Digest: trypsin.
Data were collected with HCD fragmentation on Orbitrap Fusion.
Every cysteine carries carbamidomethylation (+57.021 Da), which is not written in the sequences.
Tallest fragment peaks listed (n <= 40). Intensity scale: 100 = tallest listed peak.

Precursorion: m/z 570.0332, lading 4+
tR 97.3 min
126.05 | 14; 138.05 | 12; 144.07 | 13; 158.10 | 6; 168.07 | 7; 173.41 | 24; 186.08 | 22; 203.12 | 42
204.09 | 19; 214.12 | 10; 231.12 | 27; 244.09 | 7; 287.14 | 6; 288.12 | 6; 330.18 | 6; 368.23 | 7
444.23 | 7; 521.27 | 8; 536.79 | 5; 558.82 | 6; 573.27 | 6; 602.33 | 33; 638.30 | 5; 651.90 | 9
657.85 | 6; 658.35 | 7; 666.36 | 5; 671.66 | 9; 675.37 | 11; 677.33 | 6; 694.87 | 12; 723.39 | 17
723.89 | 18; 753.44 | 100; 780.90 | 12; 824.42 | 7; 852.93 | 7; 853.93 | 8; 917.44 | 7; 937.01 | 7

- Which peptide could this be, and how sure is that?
  MVVNEGSDGGQSVYHVHLHVL (confidence 99%)

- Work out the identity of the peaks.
  a2 (203.12); b2 (231.12); b3 (330.18); y3 (368.23); b4 (444.23); y9^2+ (558.82); b5 (573.27); y10^2+ (602.33); y11-17^2+ (657.85); y11-17^2+ M+1 (658.35); y11^2+ (666.36); y12^2+ (694.87); y13^2+ (723.39); y13^2+ M+1 (723.89); y14^2+ (780.90); y15^2+ (824.42); y16^2+ (852.93); y17^2+ (917.44)